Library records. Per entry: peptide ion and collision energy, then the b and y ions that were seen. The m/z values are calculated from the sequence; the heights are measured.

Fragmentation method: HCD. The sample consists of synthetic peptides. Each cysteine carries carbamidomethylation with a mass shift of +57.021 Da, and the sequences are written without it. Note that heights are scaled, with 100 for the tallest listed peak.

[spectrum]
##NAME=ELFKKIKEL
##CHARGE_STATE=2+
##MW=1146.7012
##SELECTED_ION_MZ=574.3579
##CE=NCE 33
       M/Z  Intensity Annotation
================================
   132.102         12         y1
   243.134        100         b2
   389.239         13         y3
   444.289          7       b7²⁺
   453.295         23       y7²⁺
   502.324          9         y4
   508.811         22       b8²⁺
   509.837          8       y8²⁺
   630.419         13         y5
   758.513         16         y6
   759.476         15         b6
   905.582         20         y7

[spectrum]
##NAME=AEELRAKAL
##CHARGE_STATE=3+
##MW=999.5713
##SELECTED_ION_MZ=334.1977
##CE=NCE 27
       M/Z  Intensity Annotation
================================
   132.102         92         y1
   201.087         38         b2
   203.139         73         y2
   279.690         15       y5²⁺
   331.234          7         y3
   336.232         48       y6²⁺
   399.727         76       b7²⁺
   400.753        100       y7²⁺
   402.271          8         y4
   435.246          5       b8²⁺
   465.274         78       y8²⁺
   558.372         37         y5
   671.456         45         y6
   798.447         36         b7
   800.499         14         y7

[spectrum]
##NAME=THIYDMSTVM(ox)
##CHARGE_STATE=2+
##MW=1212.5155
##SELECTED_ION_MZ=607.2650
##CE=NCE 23
       M/Z  Intensity Annotation
================================
   166.053        100         y1
   239.114          5         b2
   265.122         28         y2
   352.198          4         b3
   366.169          7         y3
   381.168          1       b6²⁺
   453.201          6         y4
   475.208          1       b8²⁺
   515.261          3         b4
   524.742          2       b9²⁺
   584.242          1         y5
   630.288          6         b5
   699.269          1         y6
   761.329         17         b6
   848.361         10         b7
   862.332          1         y7
   949.408         19         b8
   975.416          1         y8
  1048.477         37         b9

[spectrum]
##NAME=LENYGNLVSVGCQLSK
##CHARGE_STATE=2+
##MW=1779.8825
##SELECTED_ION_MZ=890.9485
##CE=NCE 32
       M/Z  Intensity Annotation
================================
   147.113          4         y1
   234.145         12         y2
   243.134         32         b2
   347.229         10         y3
   357.177         29         b3
   475.287          9         y4
   520.240          5         b4
   577.262          2         b5
   635.318         10         y5
   691.305          6         b6
   692.340         66         y6
   791.408         23         y7
   804.389          7         b7
   878.440        100         y8
   903.457          2         b8
   977.508         62         y9
  1090.593         21        y10
  1204.635         12        y11
  1261.657         33        y12
  1424.720         11        y13
  1538.763          4        y14

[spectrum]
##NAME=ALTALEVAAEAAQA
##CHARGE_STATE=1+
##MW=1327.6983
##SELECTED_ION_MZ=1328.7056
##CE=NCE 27
       M/Z  Intensity Annotation
================================
   185.128          1         b2
   218.114          5         y2
   286.176          7         b3
   289.151          3         y3
   357.213         21         b4
   360.188          3         y4
   470.297         26         b5
   489.230          3         y5
   560.267          3         y6
   599.340         77         b6
   631.305          7         y7
   698.408         94         b7
   730.373          4         y8
   769.445        100         b8
   840.483         85         b9
   969.525         80        b10
  1040.562         57        b11
  1111.599         14        b12
  1239.658          3        b13

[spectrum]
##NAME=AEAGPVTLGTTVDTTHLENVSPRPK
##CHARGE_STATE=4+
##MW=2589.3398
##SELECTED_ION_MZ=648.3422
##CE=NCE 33
       M/Z  Intensity Annotation
================================
   147.113          3         y1
   201.087        100         b2
   244.166          5         y2
   249.163          2       y4²⁺
   272.124         15         b3
   292.679          3       y5²⁺
   329.146          9         b4
   399.235          1       y7²⁺
   400.267          1         y3
   460.253          1      y12³⁺
   463.756          1       y8²⁺
   497.319         27         y4
   498.595          1      y13³⁺
   520.298          1       y9²⁺
   525.267          9         b6
   531.618          1      y14³⁺
   565.300          2      y15³⁺
   584.352         31         y5
   588.828         11      y10²⁺
   626.314         12         b7
   639.352          7      y11²⁺
   683.420          4         y6
   689.367          1      y19³⁺
   689.875         15      y12²⁺
   722.390          1      y20³⁺
   739.398          5         b8
   747.389         39      y13²⁺
   754.741          4      y21³⁺
   796.420          3         b9
   796.923         24      y14²⁺
   797.427         27      y23³⁺
   847.447         22      y15²⁺
   897.449          2      b18²⁺
   897.468          2        b10
   897.971         14      y16²⁺
   926.482         62      y17²⁺
   926.505         62         y8
   983.024         13      y18²⁺
  1033.547         19      y19²⁺
  1039.589         10         y9
  1083.082          3      y20²⁺
  1176.648          5        y10
  1277.696          2        y11
  1378.744          2        y12
  1493.771          2        y13